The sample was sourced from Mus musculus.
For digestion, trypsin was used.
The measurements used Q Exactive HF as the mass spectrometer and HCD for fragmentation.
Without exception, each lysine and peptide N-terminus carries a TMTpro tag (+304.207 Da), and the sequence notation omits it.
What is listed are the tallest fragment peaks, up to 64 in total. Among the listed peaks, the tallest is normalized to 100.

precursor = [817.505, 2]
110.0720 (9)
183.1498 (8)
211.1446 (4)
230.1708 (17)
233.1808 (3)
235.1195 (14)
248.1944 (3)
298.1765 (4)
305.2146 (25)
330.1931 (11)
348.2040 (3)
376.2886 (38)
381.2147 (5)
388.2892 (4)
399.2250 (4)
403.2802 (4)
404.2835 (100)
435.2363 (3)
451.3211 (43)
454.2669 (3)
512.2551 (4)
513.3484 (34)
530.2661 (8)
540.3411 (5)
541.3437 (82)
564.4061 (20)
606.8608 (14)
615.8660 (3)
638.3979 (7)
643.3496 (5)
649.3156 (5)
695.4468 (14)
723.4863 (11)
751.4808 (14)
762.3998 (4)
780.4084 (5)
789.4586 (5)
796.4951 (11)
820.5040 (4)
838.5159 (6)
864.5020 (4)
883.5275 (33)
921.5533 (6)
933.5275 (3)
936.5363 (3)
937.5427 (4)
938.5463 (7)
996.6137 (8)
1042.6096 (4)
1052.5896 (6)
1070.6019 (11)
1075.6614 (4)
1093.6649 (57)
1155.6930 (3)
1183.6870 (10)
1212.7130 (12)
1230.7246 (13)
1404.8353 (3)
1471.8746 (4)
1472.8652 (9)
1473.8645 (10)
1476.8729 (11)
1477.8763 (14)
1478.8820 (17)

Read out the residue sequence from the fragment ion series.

From precursor m/z 817.505 and charge 2+, the neutral mass comes to 1632.995 Da.

Stepping through the y ions from the C-terminus, beginning from water plus a proton (19.018):
y1 451.3211: +432.3033 = K(+304.21)
y2 564.4061: +113.0850 = L/I
y3 695.4468: +131.0407 = M
y4 796.4951: +101.0483 = T
y5 883.5275: +87.0324 = S
y6 996.6137: +113.0862 = L/I
y7 1093.6649: +97.0512 = P
y8 1230.7246: +137.0597 = H
What remains between the final y ion and the whole peptide (MH+)? 403.28 = V with the terminal +304.21

b series, N-terminal end first, starting from the mass of a proton (1.007):
b1 404.2835: +403.2762 = V with the terminal +304.21
b2 541.3437: +137.0602 = H
b3 638.3979: +97.0542 = P
b4 751.4808: +113.0829 = L/I
b5 838.5159: +87.0351 = S
b7 1070.6019: +232.0860 = possibly M + T (order not shown)
b8 1183.6870: +113.0851 = L/I
Remaining mass between the last b ion and MH+ - H2O: 432.31 = K(+304.21)

The peptide VHPISTMIK is the match, with a theoretical mass of 1632.988 Da. The masses do not tell L from I, so that choice is not read from the ladders.

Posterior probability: 99%
Fragment matches:
- H immonium, 110.0720
- int. PI-CO, 183.1498
- int. PI, 211.1446
- int. HP, 235.1195
- int. PIS, 298.1765
- intact tag, 305.2146
- int. HPI, 348.2040
- a1, 376.2886
- int. PIST, 399.2250
- b1, 404.2835
- int. HPIS, 435.2363
- y1, 451.3211
- a2, 513.3484
- int. PISTM, 530.2661
- b2, 541.3437
- y2, 564.4061
- y8-H2O^2+, 606.8608
- y8^2+, 615.8660
- b3, 638.3979
- int. PISTMI, 643.3496
- y3, 695.4468
- a4, 723.4863
- b4, 751.4808
- y4, 796.4951
- b5-H2O, 820.5040
- b5, 838.5159
- y5, 883.5275
- b6-H2O, 921.5533
- y6, 996.6137
- a7, 1042.6096
- b7-H2O, 1052.5896
- b7, 1070.6019
- y7-H2O, 1075.6614
- y7, 1093.6649
- a8, 1155.6930
- b8, 1183.6870
- y8-H2O, 1212.7130
- y8, 1230.7246